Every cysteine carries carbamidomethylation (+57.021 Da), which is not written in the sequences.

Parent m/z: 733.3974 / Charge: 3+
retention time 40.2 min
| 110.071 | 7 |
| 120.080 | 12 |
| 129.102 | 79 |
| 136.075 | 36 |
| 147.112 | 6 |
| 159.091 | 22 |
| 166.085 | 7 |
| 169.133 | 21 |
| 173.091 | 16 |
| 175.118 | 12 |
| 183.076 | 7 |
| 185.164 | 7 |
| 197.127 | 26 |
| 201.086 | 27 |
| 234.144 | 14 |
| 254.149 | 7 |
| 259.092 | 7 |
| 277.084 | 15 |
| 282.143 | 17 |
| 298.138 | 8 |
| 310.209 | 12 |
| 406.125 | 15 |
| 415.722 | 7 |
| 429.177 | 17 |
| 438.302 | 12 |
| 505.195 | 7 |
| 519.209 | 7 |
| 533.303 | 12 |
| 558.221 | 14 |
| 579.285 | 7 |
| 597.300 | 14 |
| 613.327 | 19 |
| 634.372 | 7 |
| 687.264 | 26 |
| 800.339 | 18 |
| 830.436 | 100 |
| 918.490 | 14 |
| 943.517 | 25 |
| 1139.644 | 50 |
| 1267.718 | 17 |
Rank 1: EAVM(+15.99)EEIIKPVLPAEWLSK
ID confidence: 0.90
Next best: -
PTMs: oxidation on M4
Precursor error: -0.0 ppm
Bonds covered: 8 of 18
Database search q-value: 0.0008
Observed mass: 2197.170 Da
Peak annotations: y1 = 147.112 | y2 = 234.144 | y4 = 533.303 | y7 = 830.436 | y7^2 = 415.722 | y8 = 943.517 | y10 = 1139.644 | y11^2 = 634.372 | b2 = 201.086 | y1-H2O = 129.102 | b2-H2O = 183.076 | b3-H2O = 282.143 | b4-H2O = 429.177 | b5-H2O = 558.221 | b6-H2O = 687.264 | b7-H2O = 800.339 | a2 = 173.091 | int. PV-CO = 169.133 | int. PV = 197.127 | int. EE = 259.092 | int. M(+15.99)E = 277.084 | int. PAE = 298.138 | int. PVL = 310.209 | int. M(+15.99)EE = 406.125 | int. IKPV = 438.302 | int. VM(+15.99)EE = 505.195 | int. M(+15.99)EEI = 519.209 | int. PAEWL = 597.300 | immonium W = 159.091

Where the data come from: The biological material was derived from Vibrio cholerae O1 biovar El Tor str. N16961. Protease used: trypsin. MS2 spectra: HCD, acquired on Q Exactive Plus.